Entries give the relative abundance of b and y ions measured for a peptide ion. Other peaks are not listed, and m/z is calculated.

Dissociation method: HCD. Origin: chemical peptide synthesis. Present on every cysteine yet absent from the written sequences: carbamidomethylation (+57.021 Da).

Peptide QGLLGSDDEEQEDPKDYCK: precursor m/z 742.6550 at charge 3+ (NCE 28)
{147.1128, 9.3%} = y1
{186.0873, 15.4%} = b2
{299.1714, 36.9%} = b3
{307.1435, 9.1%} = y2
{405.6944, 25.8%} = y6^2
{412.2554, 4.3%} = b4
{470.2068, 8.5%} = y3
{585.2337, 4.9%} = y4
{713.3287, 5.7%} = y5
{720.8010, 6.8%} = y11^2
{778.3145, 6.4%} = y12^2
{810.3815, 33.0%} = y6
{835.8279, 10.2%} = y13^2
{879.3440, 16.9%} = y14^2
{907.8547, 100.0%} = y15^2
{925.4084, 9.2%} = y7
{964.3967, 31.2%} = y16^2

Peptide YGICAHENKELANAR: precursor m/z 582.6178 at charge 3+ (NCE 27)
{175.1190, 2.7%} = y1
{221.0921, 19.8%} = b2
{246.1561, 1.5%} = y2
{272.6637, 0.8%} = y5^2
{334.1761, 6.7%} = b3
{337.1850, 0.4%} = y6^2
{360.1990, 5.8%} = y3
{401.2325, 5.1%} = y7^2
{416.1763, 0.6%} = b7^2
{431.2361, 21.3%} = y4
{458.2540, 12.4%} = y8^2
{473.1978, 0.9%} = b8^2
{494.2068, 2.9%} = b4
{522.7753, 5.9%} = y9^2
{537.2453, 11.1%} = b9^2
{544.3202, 30.5%} = y5
{565.2439, 2.2%} = b5
{591.3047, 26.8%} = y10^2
{601.7666, 21.5%} = b10^2
{626.8233, 29.3%} = y11^2
{658.3086, 8.9%} = b11^2
{673.3628, 24.9%} = y6
{693.8271, 2.5%} = b12^2
{702.3028, 4.0%} = b6
{706.8386, 100.0%} = y12^2
{763.3806, 34.6%} = y13^2
{786.3672, 0.7%} = b14^2
{791.8914, 88.2%} = y14^2
{801.4577, 2.0%} = y7
{831.3454, 5.3%} = b7
{915.5007, 3.5%} = y8
{945.3883, 2.7%} = b8
{1044.5432, 2.5%} = y9
{1073.4833, 1.5%} = b9
{1181.6022, 1.1%} = y10

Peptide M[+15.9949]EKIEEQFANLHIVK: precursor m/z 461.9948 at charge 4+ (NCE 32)
{147.1128, 100.0%} = y1
{246.1812, 45.0%} = y2
{248.6657, 35.7%} = y4^2
{359.2653, 32.0%} = y3
{362.2292, 21.6%} = y6^2
{397.7478, 51.3%} = y7^2
{471.2820, 32.1%} = y8^2
{496.3242, 44.7%} = y4
{609.4083, 28.3%} = y5
{723.4512, 62.8%} = y6
{794.4883, 29.0%} = y7

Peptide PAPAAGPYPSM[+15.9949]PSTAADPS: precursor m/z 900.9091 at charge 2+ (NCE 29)
{106.0499, 0.4%} = y1
{169.0972, 4.8%} = b2
{203.1026, 100.0%} = y2
{266.1499, 2.2%} = b3
{318.1296, 13.4%} = y3
{337.1870, 8.0%} = b4
{389.1667, 1.0%} = y4
{408.2242, 10.7%} = b5
{460.2038, 1.3%} = y5
{465.2456, 6.0%} = b6
{561.2515, 1.2%} = y6
{562.2984, 1.8%} = b7
{725.3617, 34.8%} = b8
{745.3363, 10.9%} = y8
{822.4145, 1.8%} = b9
{909.4465, 3.1%} = b10
{1056.4819, 22.1%} = b11
{1076.4564, 8.3%} = y11
{1240.5667, 2.1%} = b13
{1341.6144, 1.8%} = b14
{1393.5940, 1.9%} = y14
{1412.6515, 2.3%} = b15
{1483.6886, 3.7%} = b16
{1598.7156, 12.6%} = b17

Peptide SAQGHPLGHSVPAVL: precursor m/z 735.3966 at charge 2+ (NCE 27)
{132.1019, 0.3%} = y1
{159.0764, 0.7%} = b2
{231.1703, 12.7%} = y2
{287.1350, 0.4%} = b3
{302.2074, 1.3%} = y3
{344.1565, 1.4%} = b4
{399.2602, 100.0%} = y4
{443.2199, 2.1%} = b9^2
{481.2154, 18.7%} = b5
{486.7359, 11.1%} = b10^2
{498.3286, 3.0%} = y5
{536.2701, 29.6%} = b11^2
{563.8220, 0.3%} = y11^2
{578.2681, 0.9%} = b6
{584.7965, 14.7%} = b12^2
{592.3328, 2.5%} = y12^2
{620.3151, 76.9%} = b13^2
{656.3621, 15.4%} = y13^2
{669.8493, 59.9%} = b14^2
{691.3522, 3.6%} = b7
{722.4196, 1.0%} = y7
{748.3737, 2.5%} = b8
{779.4410, 1.4%} = y8
{885.4326, 6.9%} = b9
{972.4646, 9.1%} = b10
{989.5778, 13.3%} = y10
{1071.5330, 85.0%} = b11
{1126.6367, 0.8%} = y11
{1183.6582, 2.1%} = y12
{1239.6229, 2.6%} = b13